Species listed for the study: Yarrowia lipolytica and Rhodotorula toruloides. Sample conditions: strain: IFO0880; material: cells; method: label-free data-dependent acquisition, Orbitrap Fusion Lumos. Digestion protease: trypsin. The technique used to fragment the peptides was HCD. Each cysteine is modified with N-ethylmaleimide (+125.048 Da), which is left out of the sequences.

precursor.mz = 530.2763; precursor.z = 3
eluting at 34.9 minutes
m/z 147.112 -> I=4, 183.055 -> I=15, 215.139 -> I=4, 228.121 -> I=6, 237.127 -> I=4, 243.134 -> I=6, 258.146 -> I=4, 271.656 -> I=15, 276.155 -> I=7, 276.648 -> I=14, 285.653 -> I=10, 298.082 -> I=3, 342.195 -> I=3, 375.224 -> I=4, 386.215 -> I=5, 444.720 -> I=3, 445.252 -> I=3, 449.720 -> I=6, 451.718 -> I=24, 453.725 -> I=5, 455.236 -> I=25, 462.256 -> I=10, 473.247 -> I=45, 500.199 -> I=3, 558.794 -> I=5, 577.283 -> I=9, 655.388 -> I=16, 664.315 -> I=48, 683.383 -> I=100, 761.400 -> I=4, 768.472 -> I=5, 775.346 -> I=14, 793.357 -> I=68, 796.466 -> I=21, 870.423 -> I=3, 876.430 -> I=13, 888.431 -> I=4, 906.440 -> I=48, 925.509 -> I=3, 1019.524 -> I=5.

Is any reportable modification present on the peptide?
No reportable modification.

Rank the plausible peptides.
RTQSPLLESDSVEK, 99%

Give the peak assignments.
147.112 = y1; 276.155 = y2; 375.224 = y3; 462.256 = y4; 577.283 = y5; 664.315 = y6; 793.357 = y7; 906.440 = y8; 453.725 = y8(2+); 1019.524 = y9; 558.794 = y10(2+); 386.215 = b3; 473.247 = b4; 237.127 = b4(2+); 285.653 = b5(2+); 683.383 = b6; 342.195 = b6(2+); 796.466 = b7; 925.509 = b8; 258.146 = y2-18; 775.346 = y7-18; 888.431 = y8-18; 444.720 = y8-18(2+); 455.236 = b4-18; 228.121 = b4-18(2+); 276.648 = b5-18(2+); 445.252 = a4; 655.388 = a6; 768.472 = a7; 215.139 = internal LE-28; 243.134 = internal LE

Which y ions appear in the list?
y1, y2, y3, y4, y5, y6, y7, y8, y9 and y10.

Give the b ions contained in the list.
b3, b4, b5, b6, b7 and b8.

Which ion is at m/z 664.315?
Assignment for m/z 664.315: y6, i.e. the last 6 residues (SDSVEK), charge 1+.

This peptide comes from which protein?
Proteasome subunit alpha type (FGENESH: predicted gene_12.150, A0A061ASZ8, Rhodotorula toruloides), residues 53 to 66 (other genes whose proteins hold it: 1).